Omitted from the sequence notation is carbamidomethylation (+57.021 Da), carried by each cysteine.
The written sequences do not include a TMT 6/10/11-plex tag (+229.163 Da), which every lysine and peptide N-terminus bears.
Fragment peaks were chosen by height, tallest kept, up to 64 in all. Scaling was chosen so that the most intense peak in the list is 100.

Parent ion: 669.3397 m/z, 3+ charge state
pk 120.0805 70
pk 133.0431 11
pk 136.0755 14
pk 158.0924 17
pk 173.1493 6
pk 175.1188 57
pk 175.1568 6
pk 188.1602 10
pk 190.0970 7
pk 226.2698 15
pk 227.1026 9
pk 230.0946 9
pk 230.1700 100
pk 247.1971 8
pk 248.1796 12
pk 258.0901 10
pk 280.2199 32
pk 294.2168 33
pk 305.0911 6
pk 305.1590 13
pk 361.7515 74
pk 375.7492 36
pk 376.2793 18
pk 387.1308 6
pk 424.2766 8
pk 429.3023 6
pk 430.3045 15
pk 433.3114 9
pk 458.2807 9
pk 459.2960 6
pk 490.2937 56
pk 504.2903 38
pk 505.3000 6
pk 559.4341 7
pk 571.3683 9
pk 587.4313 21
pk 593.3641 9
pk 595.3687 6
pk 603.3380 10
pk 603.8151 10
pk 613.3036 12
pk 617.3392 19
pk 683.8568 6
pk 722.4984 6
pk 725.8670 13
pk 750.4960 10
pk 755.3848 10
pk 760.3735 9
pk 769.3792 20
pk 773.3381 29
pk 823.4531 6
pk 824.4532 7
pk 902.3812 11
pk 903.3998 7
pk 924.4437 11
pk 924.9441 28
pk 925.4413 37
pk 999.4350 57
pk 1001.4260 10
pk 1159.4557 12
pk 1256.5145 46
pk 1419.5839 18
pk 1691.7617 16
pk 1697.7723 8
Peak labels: 175.1188 = y1; 613.3036 = y5; 773.3381 = y6; 902.3812 = y7; 999.4350 = y8; 1159.4557 = y9; 1256.5145 = y10; 1419.5839 = y11; 587.4313 = b1; 294.2168 = b1²⁺; 750.4960 = b2; 375.7492 = b2²⁺; 424.2766 = b3²⁺; 504.2903 = b4²⁺; 617.3392 = b6²⁺; 725.8670 = b8²⁺; 769.3792 = b9²⁺; 158.0924 = y1-NH3; 305.1590 = y2-NH3; 760.3735 = b9-H2O²⁺; 559.4341 = a1; 722.4984 = a2; 227.1026 = int. PE; 230.0946 = int. PC-CO; 258.0901 = int. PC; 305.0911 = int. CGS; 387.1308 = int. CPE; 120.0805 = F immonium; 133.0431 = C(cam) immonium; 136.0755 = Y immonium; 230.1700 = whole tag
Top hit: KYPCPECGSFFR [firm]
PTMs: only the fixed ones
Molecular formula: C85[13C]8H138N20[15N]2O23S2
Explained intensity: 60%
Backbone bonds with an ion: 10 of 11
From protein: POZ-, AT hook-, and zinc finger-containing protein 1 (PATZ1, Q9HBE1)
Species: Homo sapiens
Neutral mass: 2004.997 Da
Order taken from the database: none

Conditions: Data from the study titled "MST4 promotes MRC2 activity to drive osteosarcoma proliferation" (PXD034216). Sample origin: Homo sapiens. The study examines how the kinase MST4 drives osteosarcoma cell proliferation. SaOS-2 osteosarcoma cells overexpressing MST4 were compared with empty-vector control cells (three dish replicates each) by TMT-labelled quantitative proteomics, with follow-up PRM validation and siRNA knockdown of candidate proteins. The protease used was trypsin. How were the spectra acquired? On Orbitrap Fusion, using HCD.